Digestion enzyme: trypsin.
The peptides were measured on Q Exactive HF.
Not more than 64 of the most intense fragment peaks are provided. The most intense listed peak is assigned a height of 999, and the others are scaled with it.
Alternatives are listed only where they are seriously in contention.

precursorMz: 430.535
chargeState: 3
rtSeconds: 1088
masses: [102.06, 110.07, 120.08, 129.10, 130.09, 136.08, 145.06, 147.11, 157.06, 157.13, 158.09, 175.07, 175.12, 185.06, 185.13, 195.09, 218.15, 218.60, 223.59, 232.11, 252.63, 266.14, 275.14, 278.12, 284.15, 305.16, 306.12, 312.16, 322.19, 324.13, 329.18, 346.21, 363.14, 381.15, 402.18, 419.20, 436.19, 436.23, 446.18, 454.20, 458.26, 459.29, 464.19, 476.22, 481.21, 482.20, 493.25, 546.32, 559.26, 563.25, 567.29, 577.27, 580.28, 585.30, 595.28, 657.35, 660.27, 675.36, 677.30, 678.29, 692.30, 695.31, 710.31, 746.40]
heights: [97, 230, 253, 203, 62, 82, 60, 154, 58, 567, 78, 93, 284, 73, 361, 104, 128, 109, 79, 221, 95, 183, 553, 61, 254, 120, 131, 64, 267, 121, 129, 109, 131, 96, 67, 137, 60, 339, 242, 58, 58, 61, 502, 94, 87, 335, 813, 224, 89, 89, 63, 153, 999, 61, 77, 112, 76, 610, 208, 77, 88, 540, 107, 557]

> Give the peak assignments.
a1: 102.06
H immonium: 110.07
F immonium: 120.08
SG internal: 145.06
y1-NH3: 158.09
y1: 175.12
GH internal: 195.09
y2-NH3: 305.16
b3-H2O: 306.12
y2: 322.19
b3: 324.13
b4-H2O: 363.14
b4: 381.15
y3-NH3: 419.20
y3: 436.23
a5: 454.20
b5-H2O: 464.19
y4-NH3: 476.22
b5: 482.20
y4: 493.25
y5-NH3: 563.25
a6: 567.29
b6-H2O: 577.27
y5: 580.28
b6: 595.28
y6-H2O: 677.30
b7-H2O: 692.30
y6: 695.31
b7: 710.31

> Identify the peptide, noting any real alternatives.
EGHGTIDSGNFR
Confidence: 99%
Alternatives: -

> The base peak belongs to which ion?
mz=580.28; ion=y5; description=the last 5 residues (SGNFR), charge 1+

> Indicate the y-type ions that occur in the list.
y1, y2, y3, y4, y5 and y6.

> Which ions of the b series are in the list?
b3, b4, b5, b6 and b7.